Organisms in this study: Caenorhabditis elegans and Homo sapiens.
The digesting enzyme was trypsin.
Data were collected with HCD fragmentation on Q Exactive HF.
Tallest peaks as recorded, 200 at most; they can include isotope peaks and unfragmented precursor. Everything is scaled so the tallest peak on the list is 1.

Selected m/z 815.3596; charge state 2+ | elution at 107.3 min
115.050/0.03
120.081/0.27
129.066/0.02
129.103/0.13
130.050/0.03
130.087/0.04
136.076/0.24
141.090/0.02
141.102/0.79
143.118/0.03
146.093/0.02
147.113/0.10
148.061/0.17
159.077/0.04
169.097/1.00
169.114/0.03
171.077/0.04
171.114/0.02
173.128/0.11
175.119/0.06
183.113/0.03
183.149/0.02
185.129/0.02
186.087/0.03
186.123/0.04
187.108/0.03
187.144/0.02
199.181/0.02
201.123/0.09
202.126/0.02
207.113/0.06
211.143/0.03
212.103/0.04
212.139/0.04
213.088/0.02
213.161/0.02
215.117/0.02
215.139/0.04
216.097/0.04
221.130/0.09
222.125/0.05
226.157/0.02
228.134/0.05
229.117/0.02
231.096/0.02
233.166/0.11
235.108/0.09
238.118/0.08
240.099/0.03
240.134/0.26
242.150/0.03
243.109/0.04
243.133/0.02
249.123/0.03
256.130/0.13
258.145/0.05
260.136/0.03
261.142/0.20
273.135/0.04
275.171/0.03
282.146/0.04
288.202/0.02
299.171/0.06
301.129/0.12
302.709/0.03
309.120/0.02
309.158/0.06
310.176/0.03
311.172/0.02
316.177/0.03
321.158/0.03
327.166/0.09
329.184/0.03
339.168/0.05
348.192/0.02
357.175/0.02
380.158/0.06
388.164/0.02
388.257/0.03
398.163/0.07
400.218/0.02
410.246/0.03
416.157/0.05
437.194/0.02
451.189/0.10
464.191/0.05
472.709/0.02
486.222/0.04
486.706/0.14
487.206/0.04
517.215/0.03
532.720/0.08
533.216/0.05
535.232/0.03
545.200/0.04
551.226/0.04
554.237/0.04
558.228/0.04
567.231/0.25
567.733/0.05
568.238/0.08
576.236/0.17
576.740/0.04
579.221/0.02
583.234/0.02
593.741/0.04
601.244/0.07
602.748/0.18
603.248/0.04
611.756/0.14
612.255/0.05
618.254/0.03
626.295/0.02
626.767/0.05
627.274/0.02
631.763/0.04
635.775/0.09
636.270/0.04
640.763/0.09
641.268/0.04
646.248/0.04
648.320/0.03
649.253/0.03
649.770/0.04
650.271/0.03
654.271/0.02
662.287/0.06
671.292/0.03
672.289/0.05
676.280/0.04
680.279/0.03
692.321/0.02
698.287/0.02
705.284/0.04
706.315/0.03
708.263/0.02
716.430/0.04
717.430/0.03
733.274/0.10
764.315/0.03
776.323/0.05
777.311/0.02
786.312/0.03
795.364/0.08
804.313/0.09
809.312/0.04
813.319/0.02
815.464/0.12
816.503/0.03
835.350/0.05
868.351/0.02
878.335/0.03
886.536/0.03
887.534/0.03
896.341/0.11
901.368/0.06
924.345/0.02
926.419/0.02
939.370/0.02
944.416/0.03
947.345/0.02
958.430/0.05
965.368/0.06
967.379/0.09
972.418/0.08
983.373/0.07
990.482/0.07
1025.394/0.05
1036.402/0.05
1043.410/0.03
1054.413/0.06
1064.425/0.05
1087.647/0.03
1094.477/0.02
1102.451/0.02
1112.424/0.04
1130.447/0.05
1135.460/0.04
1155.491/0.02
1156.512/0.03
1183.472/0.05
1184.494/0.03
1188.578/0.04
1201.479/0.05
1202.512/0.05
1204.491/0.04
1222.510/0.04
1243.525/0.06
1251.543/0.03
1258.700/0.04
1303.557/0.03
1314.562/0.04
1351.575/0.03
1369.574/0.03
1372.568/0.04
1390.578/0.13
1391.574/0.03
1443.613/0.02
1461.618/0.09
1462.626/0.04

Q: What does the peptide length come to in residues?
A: 14 amino acid residues.

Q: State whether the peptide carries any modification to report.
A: No reportable modification.

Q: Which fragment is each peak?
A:
148.061 y1 +E
261.142 y2 +L
795.364 y6
958.430 y7 +Y
1202.512 y9 +ED
1303.557 y10 +T
1390.578 y11 +S
1461.618 y12 +A
169.097 b2 +AP
240.134 b3 +A
327.166 b4 +S
672.289 b7 +TED
835.350 b8 +Y
972.418 b9 +H
486.706 b9 2+
1135.460 b10 +Y
1222.510 b11 +S
611.756 b11 2+
1369.574 b12 +F
130.050 y1-H2O
243.133 y2-H2O
1184.494 y9-H2O
1372.568 y11-H2O
1443.613 y12-H2O
222.125 b3-H2O
309.158 b4-H2O
654.271 b7-H2O
1204.491 b11-H2O
602.748 b11-H2O 2+
1351.575 b12-H2O
676.280 b12-H2O 2+
141.102 a2
212.139 a3
299.171 a4
944.416 a9
159.077 int(AS)
207.113 int(SF-CO)
213.088 int(TE-H2O)
231.096 int(TE)
235.108 int(SF)
238.118 int(PAS-H2O)
256.130 int(PAS)
273.135 int(YH-CO)
301.129 int(YH)
348.192 int(SFL)
357.175 int(PAST)
388.164 int(HYS)
416.157 int(DYH)
464.191 int(YHY)
486.222 int(PASTE)
535.232 int(HYSF)
545.200 int(EDYH)
551.226 int(YHYS)
579.221 int(DYHY)
601.244 int(PASTED)
120.081 imm(F)
136.076 imm(Y)
487.206 b9 2+ isotope
603.248 b11-H2O 2+ isotope
612.255 b11 2+ isotope
1391.574 y11 isotope
1462.626 y12 isotope

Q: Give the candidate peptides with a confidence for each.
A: APASTEDYHYSFLE
P(correct): 0.99

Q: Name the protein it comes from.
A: ALG-1 INteracting protein (ain-1, Q17740, Caenorhabditis elegans), residues 628 to 641.

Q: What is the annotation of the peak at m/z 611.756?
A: m/z: 611.756 | Ion: b11 2+ | Description: the first 11 residues (APASTEDYHYS), charge 2+

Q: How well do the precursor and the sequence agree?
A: A theoretical m/z of 815.3570 puts the error at +3.2 ppm.